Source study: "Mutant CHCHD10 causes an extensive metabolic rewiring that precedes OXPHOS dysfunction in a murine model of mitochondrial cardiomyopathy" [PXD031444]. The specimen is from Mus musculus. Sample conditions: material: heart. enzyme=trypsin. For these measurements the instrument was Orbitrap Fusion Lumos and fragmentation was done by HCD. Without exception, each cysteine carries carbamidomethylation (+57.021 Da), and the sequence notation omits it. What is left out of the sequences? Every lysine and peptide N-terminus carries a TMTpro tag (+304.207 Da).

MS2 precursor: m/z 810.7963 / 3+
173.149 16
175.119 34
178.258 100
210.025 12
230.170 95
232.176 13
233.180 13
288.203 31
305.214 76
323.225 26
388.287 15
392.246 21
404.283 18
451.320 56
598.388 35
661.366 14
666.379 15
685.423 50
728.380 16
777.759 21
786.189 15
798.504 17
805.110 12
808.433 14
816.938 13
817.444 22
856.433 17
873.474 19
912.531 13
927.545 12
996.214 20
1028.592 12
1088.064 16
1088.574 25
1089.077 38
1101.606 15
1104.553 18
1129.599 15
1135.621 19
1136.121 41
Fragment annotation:
- 451.320: y1
- 598.388: y2
- 685.423: y3
- 798.504: y4
- 927.545: y5
- 1028.592: y6
- 392.246: b1
- 856.433: b5
- 816.938: b9 2+
- 873.474: b10 2+
- 808.433: b9-NH3 2+
- 305.214: cleaved tag
- 817.444: b9 2+ iso1
ID: SESTFKNTEISFK (0.99)
PTMs: only the fixed ones; Explained intensity: 35%; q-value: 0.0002; Protein's organism: Mus musculus; Order not fixed by the main ion series: E2-F5, K6-N7